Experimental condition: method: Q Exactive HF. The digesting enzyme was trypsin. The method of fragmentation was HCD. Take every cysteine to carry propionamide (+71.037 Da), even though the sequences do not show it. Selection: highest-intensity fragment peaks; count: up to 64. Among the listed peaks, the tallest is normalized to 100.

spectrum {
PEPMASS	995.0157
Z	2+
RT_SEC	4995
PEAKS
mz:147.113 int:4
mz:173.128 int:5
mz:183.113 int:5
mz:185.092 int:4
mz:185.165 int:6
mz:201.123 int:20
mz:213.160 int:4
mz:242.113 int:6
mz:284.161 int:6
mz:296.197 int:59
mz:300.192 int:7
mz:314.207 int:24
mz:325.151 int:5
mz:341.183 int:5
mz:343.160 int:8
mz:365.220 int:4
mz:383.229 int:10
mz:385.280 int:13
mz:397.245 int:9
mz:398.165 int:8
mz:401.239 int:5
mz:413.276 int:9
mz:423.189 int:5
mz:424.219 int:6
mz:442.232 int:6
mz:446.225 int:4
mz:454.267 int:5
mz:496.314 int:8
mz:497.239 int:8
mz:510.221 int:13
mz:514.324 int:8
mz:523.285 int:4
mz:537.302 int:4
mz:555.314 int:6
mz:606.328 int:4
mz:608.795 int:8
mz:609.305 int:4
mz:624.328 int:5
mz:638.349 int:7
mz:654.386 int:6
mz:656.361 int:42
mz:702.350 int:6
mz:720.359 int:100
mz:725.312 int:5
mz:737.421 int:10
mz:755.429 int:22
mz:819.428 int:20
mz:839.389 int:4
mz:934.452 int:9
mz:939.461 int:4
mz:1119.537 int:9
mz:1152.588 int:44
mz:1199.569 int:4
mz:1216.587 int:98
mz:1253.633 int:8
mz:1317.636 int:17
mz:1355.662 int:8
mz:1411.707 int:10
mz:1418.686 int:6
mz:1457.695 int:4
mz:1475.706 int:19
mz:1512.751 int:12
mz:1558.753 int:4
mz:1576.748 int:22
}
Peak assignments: 147.113 (y1+ +K), 423.189 (y3+ +M[+15.9949]E), 510.221 (y4+ +S), 720.359 (y6+ +PL), 819.428 (y7+ +V), 934.452 (y8+ +D), 1119.537 (y10+ +GQ), 1216.587 (y11+ +P), 608.795 (y11++), 1317.636 (y12+ +T), 1418.686 (y13+ +T), 1475.706 (y14+ +G), 1576.748 (y15+ +T), 201.123 (b2+ +LS), 314.207 (b3+ +L), 413.276 (b4+ +V), 514.324 (b5+ +T), 446.225 (y4-CH4SO+), 656.361 (y6-CH4SO+), 702.350 (y6-H2O+), 1199.569 (y11-NH3+), 1253.633 (y12-CH4SO+), 1411.707 (y14-CH4SO+), 1457.695 (y14-H2O+), 1512.751 (y15-CH4SO+), 1558.753 (y15-H2O+), 183.113 (b2-H2O+), 296.197 (b3-H2O+), 496.314 (b5-H2O+), 654.386 (b7-H2O+), 755.429 (b8-H2O+), 1152.588 (b12-H2O+), 173.128 (a2+), 385.280 (a4+), 185.165 (int LV-CO), 213.160 (int LV), 300.192 (int SLV), 343.160 (int QDV), 397.245 (int VPLS), 398.165 (int PGQD), 401.239 (int SLVT), 497.239 (int PGQDV)
What it could be:
1) LSLVTGTTPGQDVPLSM[+15.9949]EK (confident, 99%)
PTMs: oxidation on M17; Formula: C85H145N21O31S; Calculated mass: 1988.0136 Da; Error: +1.6 ppm; Matched intensity: 85%; Bond coverage: 14 of 18; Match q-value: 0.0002; From protein: valine--tRNA ligase (PANT1444_LOCUS8774, A0A7S0HG63); Location: 679-697